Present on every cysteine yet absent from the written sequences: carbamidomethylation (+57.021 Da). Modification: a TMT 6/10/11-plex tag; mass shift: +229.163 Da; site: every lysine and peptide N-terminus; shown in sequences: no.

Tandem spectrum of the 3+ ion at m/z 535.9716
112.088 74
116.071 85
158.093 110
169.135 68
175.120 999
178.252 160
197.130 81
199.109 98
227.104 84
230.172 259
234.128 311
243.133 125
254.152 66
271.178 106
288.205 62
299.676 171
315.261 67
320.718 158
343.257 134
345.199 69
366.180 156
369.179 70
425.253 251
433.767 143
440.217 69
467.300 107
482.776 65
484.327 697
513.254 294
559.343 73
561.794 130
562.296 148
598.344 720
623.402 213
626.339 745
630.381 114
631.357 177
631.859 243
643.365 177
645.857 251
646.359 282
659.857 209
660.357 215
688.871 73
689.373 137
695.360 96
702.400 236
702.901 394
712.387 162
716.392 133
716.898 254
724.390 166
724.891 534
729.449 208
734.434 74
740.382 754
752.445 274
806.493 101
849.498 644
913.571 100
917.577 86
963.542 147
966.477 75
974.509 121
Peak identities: 175.120 (y1 +R), 288.205 (y2 +L), 484.327 (y4 +PV), 320.718 (y5²⁺ +R), 433.767 (y7²⁺ +PE), 631.357 (y11²⁺), 345.199 (b1 +D), 513.254 (b3 +N(-nh3)A), 626.339 (b4 +L), 740.382 (b5 +N), 966.477 (b7 +PE), 561.794 (b8²⁺ +R), 659.857 (b10²⁺ +PV), 716.392 (b11²⁺ +L), 158.093 (y1-NH3), 271.178 (y2-NH3), 467.300 (y4-NH3), 623.402 (y5-NH3), 752.445 (y6-NH3), 849.498 (y7-NH3), 425.253 (y7-NH3²⁺), 963.542 (y8-NH3), 598.344 (a4), 712.387 (a5), 169.135 (int PV-CO), 197.130 (int PV), 199.109 (int PE-CO), 227.104 (int PE), 112.088 (imm(R-NH3)), 230.172 (cleaved tag), 562.296 (b8²⁺+i), 631.859 (y11²⁺+i), 660.357 (b10²⁺+i)
Candidate: DN(-nh3)ALNPERPVLR
Match probability: 90%
Formula: C67[13C]4H117N20[15N]O21; Monoisotopic mass: 1604.8837 Da; Cleavages seen: 8 of 11; Species: Desulfitobacterium hafniense; Neutral mass: 1604.893 Da

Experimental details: The sample material stems from Desulfitobacterium hafniense DCB-2. The sample: strain: DCB-2; material: cells; extract: OFF-Gel peptide fraction; fraction: 08. The digestion used trypsin. These are HCD spectra acquired on Orbitrap Fusion Lumos.